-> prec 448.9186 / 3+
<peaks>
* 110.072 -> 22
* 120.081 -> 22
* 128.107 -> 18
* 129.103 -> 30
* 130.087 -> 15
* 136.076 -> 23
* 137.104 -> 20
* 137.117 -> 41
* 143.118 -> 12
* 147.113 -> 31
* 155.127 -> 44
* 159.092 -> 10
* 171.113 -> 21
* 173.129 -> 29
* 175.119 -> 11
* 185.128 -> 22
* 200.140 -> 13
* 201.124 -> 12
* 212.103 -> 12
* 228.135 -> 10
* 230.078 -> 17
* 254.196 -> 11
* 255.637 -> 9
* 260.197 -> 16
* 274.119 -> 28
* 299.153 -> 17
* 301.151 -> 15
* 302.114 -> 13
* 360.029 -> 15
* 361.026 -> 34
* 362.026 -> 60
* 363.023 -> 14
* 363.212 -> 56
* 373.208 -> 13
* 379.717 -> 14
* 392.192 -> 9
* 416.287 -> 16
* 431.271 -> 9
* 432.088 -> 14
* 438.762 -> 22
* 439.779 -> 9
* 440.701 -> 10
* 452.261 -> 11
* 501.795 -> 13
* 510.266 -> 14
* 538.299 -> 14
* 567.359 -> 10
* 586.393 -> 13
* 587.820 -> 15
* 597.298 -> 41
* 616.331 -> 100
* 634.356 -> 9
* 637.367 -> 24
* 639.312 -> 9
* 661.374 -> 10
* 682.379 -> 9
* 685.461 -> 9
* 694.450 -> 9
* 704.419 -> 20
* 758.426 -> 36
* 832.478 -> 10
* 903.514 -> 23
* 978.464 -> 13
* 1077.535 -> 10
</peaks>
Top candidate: IGGDVAQHAELVK[Label:13C(6)15N(2)]
Match confidence: 99%
Elemental formula: C52[13C]6H97N15[15N]2O19
Calculated mass: 1343.7289 Da
Explained intensity: 33%
Protein: Adenylyl cyclase-associated protein (capt, Q9VPX6)
Protein positions: 383-395
Taxon: Drosophila melanogaster
Neutral mass: 1343.734 Da
Peak annotations: 616.331 -> y12++, 155.127 -> y1+, 137.117 -> y1-H2O+, 903.514 -> y8+, 110.072 -> H immonium, 171.113 -> b2+, 704.419 -> y6+, 230.078 -> GGD internal, 587.820 -> y11++, 373.208 -> y10+++, 978.464 -> b10+, 200.140 -> a3+, 501.795 -> y9++, 143.118 -> a2+, 452.261 -> y8++, 254.196 -> y2+, 228.135 -> b3+, 832.478 -> y7+, 567.359 -> y5+

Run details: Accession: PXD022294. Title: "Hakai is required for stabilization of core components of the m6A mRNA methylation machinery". The material is from Drosophila melanogaster. The sample: strain: S2R+; material: cells; silac mix: Hakai knockdown (heavy) vs lacZ control knockdown (light), forward. Proteins were subjected to digestion with trypsin. Fragmentation by HCD; spectra measured on Q Exactive Plus.